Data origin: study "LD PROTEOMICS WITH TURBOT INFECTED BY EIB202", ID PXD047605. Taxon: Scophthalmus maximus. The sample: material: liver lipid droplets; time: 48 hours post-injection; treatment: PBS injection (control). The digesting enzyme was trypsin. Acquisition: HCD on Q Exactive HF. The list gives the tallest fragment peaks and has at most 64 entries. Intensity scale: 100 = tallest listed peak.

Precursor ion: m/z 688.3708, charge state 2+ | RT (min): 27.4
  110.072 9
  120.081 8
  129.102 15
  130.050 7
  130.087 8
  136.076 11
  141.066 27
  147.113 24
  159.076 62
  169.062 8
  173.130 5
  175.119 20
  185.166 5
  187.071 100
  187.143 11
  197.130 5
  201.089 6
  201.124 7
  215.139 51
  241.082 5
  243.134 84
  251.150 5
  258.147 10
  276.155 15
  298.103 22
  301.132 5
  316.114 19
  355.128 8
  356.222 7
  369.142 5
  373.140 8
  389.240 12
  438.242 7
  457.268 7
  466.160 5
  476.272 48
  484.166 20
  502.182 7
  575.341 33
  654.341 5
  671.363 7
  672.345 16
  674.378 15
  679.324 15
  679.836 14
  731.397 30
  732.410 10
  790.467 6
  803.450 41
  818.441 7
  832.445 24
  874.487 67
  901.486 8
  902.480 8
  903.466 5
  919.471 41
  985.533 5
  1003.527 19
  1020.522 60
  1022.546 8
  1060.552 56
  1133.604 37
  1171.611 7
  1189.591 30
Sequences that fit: {"LEITSTGPTSIEK": "high"}
Molecular formula: C59H102N14O23
Precursor mass error: +2.0 ppm
Matched intensity: 39%
Backbone bonds with an ion: 10 of 12
Termini: one end was not made by the enzyme
Order not shown by the fragments: L1-E2, P8-T9
Peak annotations:
243.134  b2
1020.522  y10
215.139  a2
476.272  y4
919.471  y9
1133.604  y11
731.397  y7
147.113  y1
832.445  y8
674.378  y6
129.102  y1-H2O
276.155  y2
389.240  y3
258.147  y2-H2O
130.087  y1-NH3
457.268  b4
356.222  b3